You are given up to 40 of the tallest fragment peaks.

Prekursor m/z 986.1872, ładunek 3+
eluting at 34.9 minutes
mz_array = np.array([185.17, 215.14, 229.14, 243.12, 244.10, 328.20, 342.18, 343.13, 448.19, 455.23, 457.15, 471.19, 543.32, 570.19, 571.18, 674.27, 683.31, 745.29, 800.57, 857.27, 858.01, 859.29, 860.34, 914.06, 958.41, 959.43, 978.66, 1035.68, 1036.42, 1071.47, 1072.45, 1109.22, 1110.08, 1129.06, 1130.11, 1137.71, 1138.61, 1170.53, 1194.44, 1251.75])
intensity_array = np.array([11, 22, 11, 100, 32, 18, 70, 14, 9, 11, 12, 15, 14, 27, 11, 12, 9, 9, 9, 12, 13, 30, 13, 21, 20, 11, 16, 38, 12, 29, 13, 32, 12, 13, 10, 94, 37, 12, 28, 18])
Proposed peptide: LEVIDLGFNEINSDGGLVLVNAMGNKPK - 0.99
Calculated monoisotopic mass: 2955.5376 Da | Mass error: +0.7 ppm | Bond coverage: 19 of 27 | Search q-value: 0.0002 | Measured neutral mass: 2955.540 Da
Labelled peaks: 244.10 [y2 +PK], 543.32 [y5 +GNK], 674.27 [y6 +M], 745.29 [y7 +A], 859.29 [y8 +N], 958.41 [y9 +V], 1071.47 [y10 +L], 1170.53 [y11 +V], 800.57 [y16++], 857.27 [y17++ +N], 914.06 [y18++ +I], 978.66 [y19++ +E], 1035.68 [y20++ +N], 1109.22 [y21++ +F], 1137.71 [y22++ +G], 1194.44 [y23++ +L], 1251.75 [y24++ +D], 243.12 [b2 +LE], 342.18 [b3 +V], 455.23 [b4 +I], 570.19 [b5 +D], 683.31 [b6 +L], 215.14 [a2], 571.18 [b5 iso1], 860.34 [y8 iso1], 959.43 [y9 iso1], 1072.45 [y10 iso1]

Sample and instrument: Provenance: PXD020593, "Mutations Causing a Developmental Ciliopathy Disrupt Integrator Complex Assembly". The study covers Drosophila melanogaster and Homo sapiens. The protein sample was treated with trypsin for digestion. The mass spectrometer used for acquisition was Orbitrap Fusion. Fragments were measured at unit resolution, so match them within 0.5 m/z.